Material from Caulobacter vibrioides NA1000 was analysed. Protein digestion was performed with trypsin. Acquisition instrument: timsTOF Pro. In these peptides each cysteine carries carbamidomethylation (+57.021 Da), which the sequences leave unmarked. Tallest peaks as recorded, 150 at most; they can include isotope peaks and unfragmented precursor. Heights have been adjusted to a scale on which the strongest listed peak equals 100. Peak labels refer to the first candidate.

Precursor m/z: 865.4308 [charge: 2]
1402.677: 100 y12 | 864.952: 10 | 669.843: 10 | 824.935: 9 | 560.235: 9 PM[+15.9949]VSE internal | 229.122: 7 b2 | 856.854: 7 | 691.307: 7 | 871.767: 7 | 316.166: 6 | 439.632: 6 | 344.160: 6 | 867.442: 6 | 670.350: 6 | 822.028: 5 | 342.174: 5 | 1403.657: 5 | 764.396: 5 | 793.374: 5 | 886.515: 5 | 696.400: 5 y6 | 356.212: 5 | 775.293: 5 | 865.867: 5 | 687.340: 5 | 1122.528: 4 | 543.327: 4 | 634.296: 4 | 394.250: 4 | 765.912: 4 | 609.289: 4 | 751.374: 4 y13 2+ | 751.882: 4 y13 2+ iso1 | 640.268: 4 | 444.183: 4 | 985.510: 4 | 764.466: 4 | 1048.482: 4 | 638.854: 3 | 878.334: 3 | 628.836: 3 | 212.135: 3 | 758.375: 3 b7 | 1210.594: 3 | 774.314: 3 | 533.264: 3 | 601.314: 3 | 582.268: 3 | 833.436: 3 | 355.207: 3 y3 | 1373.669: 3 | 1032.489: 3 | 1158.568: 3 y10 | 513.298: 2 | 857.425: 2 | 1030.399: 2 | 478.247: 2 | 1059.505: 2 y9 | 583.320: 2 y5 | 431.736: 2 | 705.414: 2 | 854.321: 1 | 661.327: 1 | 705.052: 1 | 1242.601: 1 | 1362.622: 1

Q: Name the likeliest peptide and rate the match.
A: EVVPM[+15.9949]VSEM[+15.9949]IVEHAK - 0.99

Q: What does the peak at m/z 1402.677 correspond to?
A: The signal at m/z 1402.677 corresponds to y12, namely the last 12 residues (PMVSEMIVEHAK), charge 1+.

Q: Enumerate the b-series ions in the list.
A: b2 and b7.

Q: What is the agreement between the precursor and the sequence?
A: m/z (calc) = 865.4286; error = +2.5 ppm.